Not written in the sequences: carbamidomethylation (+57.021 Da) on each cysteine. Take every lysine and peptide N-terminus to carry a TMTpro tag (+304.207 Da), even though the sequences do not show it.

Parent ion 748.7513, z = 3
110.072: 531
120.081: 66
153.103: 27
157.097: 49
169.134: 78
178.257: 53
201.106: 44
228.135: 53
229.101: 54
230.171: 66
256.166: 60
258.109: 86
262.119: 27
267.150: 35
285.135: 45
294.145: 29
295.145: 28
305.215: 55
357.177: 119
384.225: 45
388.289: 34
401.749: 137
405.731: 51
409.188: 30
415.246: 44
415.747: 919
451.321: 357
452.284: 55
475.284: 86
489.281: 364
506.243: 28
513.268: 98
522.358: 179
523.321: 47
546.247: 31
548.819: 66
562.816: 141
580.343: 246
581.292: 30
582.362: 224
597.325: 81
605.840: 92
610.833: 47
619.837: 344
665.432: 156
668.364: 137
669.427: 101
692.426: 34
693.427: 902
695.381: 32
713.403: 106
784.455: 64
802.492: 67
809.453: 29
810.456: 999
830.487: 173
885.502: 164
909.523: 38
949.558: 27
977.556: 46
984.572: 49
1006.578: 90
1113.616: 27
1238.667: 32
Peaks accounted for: y1 = 451.321, y2 = 582.362, y3 = 713.403, y4 = 810.456, y4 2+ = 405.731, y5 = 909.523, y6 = 1006.578, b1 = 452.284, b2 = 523.321, b3 = 580.343, b4 = 693.427, b5 = 830.487, b5 2+ = 415.747, b6 = 977.556, b6 2+ = 489.281, b7 2+ = 562.816, b8 = 1238.667, b8 2+ = 619.837, b9 2+ = 668.364, b8-H2O 2+ = 610.833, a4 = 665.432, a5 = 802.492, a6 = 949.558, internal PM-CO = 201.106, internal PM = 229.101, internal FN = 262.119, internal FF-CO = 267.150, internal HF = 285.135, internal FF = 295.145, internal FFN = 409.188, internal FFNP = 506.243, internal HFFN = 546.247, imm. H = 110.072, imm. F = 120.081, cleaved tag = 305.215
Top candidate: FAGLHFFNPVPMMK
Certainty: 99%
Molecular formula: C95[13C]14H164N20[15N]4O22S2; Precursor error: +3.4 ppm; Intensity explained: 76%; Protein match: Hydroxyacyl-coenzyme A dehydrogenase, mitochondrial (Hadh, Q61425); Protein positions: 166-179; Neutral mass: 2243.232 Da

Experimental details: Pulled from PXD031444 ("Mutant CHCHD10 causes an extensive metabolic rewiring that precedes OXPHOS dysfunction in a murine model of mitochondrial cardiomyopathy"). The sample was prepared from Mus musculus. Experimental condition: material: heart. Enzyme used for proteolysis: trypsin. These are HCD spectra acquired on Orbitrap Fusion Lumos.